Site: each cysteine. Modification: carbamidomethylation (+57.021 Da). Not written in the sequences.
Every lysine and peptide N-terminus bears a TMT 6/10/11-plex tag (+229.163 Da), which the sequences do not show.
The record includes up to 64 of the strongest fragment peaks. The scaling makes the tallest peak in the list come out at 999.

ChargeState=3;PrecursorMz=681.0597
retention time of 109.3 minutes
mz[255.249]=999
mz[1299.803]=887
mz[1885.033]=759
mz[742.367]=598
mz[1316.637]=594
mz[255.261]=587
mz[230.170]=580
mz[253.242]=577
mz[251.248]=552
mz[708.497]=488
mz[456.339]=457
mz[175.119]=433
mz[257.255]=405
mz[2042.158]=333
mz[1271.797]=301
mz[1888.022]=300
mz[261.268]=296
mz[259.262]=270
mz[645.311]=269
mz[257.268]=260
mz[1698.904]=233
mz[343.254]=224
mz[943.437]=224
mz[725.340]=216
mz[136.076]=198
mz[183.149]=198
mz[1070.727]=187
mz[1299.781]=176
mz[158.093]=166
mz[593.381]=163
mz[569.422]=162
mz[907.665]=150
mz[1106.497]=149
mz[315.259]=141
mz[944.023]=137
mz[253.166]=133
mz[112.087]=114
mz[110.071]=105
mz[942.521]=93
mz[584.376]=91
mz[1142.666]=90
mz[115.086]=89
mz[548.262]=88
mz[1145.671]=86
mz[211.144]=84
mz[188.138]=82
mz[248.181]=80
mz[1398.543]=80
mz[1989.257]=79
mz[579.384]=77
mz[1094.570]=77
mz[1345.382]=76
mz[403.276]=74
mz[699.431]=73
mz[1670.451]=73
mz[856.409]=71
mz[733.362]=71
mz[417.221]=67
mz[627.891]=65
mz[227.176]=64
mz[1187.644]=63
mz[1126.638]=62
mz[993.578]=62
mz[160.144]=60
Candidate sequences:
#1 ILIRPIYSNPPMNGAR - very high, 99%
Formula: C89[13C]4H154N25[15N]O23S | Calculated monoisotopic mass: 2040.1505 Da | Precursor error: +3.3 ppm | Matched intensity: 47% | Measured neutral mass: 2040.157 Da | Order not shown by the fragments: P5-I6, N13-A15
Peak annotations: {"b9": 1299.80, "y7": 742.37, "y12": 1316.64, "whole tag": 230.17, "b4-17": 708.50, "b2": 456.34, "y1": 175.12, "a9": 1271.80, "y6": 645.31, "y15": 1698.90, "b1": 343.25, "y9": 943.44, "y7-17": 725.34, "Imm-Y": 136.08, "y1-17": 158.09, "b8^2": 593.38, "b3": 569.42, "y10": 1106.50, "a1": 315.26, "Imm-R-17": 112.09, "b8-18^2": 584.38, "y5": 548.26, "b5-17^2": 403.28, "y8": 856.41, "y4": 417.22}

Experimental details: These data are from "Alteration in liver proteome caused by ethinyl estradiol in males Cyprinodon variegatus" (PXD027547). The origin of the sample is Cyprinodon variegatus. Conditions of this sample: run type: fraction series; material: liver; sex: male; TMT mix: 5 ethinyl estradiol 100 ng/L pools and 5 solvent control (DMSO) pools; time: 7 days exposure. The sample was digested using trypsin. Instrument of acquisition: LTQ Orbitrap Elite.